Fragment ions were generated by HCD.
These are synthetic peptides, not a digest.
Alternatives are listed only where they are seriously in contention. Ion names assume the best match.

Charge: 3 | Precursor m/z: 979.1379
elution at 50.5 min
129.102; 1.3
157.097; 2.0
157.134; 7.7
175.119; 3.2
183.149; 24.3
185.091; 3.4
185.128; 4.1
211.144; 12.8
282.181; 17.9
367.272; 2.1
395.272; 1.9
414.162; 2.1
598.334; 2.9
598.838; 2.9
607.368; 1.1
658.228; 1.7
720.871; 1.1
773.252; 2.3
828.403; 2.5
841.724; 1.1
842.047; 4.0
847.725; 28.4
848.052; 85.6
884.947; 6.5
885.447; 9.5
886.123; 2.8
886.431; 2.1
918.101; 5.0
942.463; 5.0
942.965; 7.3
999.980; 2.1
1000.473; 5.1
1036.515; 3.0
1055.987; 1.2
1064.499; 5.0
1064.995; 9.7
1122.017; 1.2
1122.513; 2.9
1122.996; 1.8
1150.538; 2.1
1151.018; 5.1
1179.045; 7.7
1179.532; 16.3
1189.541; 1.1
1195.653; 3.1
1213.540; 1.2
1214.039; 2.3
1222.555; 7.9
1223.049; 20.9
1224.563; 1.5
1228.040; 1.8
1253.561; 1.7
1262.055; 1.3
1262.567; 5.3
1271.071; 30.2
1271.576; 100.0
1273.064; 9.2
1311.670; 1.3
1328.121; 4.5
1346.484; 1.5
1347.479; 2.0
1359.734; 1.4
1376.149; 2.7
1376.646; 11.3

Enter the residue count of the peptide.
Peptide length = 26 residues.

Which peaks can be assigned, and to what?
175.119 is y1 +R; 607.368 is y4 +RYL; 1195.653 is y9; 598.334 is y9++; 828.403 is y13++; 884.947 is y14++ +L; 942.463 is y15++ +D; 999.980 is y16++ +D; 1064.499 is y17++ +E; 1122.017 is y18++ +D; 1150.538 is y19++ +G; 1179.045 is y20++ +G; 1222.555 is y21++ +S; 1271.071 is y22++ +P; 1376.149 is y24++ +PL; 185.128 is b2 +AL; 282.181 is b3 +P; 395.272 is b4 +L; 1055.987 is y17-NH3++; 1213.540 is y21-H2O++; 1214.039 is y21-NH3++; 1262.055 is y22-H2O++; 1262.567 is b13-H2O; 157.134 is a2; 367.272 is a4; 414.162 is internal-PSGGD; 598.838 is y9++ isotope; 885.447 is y14++ isotope; 942.965 is y15++ isotope; 1064.995 is y17++ isotope; 1122.513 is y18++ isotope; 1223.049 is y21++ isotope

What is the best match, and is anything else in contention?
1) ALPLPSGGDEDDLSEEDLQFAERYLR: 99%

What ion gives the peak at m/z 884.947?
You are looking at y14++ at m/z 884.947, which corresponds to the last 14 residues (LSEEDLQFAERYLR), charge 2+.

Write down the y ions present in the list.
y1, y4, y9, y13, y14, y15, y16, y17, y18, y19, y20, y21, y22 and y24.

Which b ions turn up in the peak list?
b2, b3 and b4.